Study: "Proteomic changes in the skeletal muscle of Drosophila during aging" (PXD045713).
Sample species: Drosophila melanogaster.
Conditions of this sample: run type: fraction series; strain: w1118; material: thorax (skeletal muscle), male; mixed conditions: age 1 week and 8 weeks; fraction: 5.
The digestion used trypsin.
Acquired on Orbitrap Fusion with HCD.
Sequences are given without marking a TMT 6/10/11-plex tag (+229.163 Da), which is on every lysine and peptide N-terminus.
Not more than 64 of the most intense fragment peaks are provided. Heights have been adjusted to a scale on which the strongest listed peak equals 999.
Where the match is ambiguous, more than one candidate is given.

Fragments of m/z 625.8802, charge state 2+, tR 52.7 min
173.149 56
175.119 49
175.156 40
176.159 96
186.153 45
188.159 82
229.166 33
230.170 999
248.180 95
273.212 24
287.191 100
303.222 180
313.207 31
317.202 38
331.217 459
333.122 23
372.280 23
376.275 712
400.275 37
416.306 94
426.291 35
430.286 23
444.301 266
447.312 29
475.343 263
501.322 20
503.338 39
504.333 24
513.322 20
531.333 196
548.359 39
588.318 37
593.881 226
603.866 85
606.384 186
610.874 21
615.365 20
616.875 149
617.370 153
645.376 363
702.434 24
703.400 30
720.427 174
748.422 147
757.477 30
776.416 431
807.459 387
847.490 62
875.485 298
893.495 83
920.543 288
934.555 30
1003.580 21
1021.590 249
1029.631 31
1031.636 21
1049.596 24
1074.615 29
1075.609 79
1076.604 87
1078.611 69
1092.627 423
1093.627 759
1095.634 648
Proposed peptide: TLSNMVK, probability 99%
Modified residues: only the fixed ones
Precursor mass error: -0.9 ppm
Backbone bonds with an ion: 6 of 6
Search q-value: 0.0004
Residues the ladder does not order: none
Peak assignments:
| m/z | ion |
|---|---|
| 230.170 | intact tag |
| 376.275 | y(1) |
| 331.217 | b(1) |
| 776.416 | b(5) |
| 807.459 | y(5) |
| 645.376 | b(4) |
| 875.485 | b(6) |
| 920.543 | y(6) |
| 444.301 | b(2) |
| 475.343 | y(2) |
| 531.333 | b(3) |
| 606.384 | y(3) |
| 303.222 | a(1) |
| 720.427 | y(4) |
| 617.370 | precursor-NH3^2 |
| 616.875 | precursor-H2O^2 |
| 748.422 | a(5) |
| 416.306 | a(2) |
| 847.490 | a(6) |
| 503.338 | a(3) |
| 426.291 | b(2)-H2O |
| 703.400 | y(4)-NH3 |
| 333.122 | SNM internal |
| 513.322 | b(3)-H2O |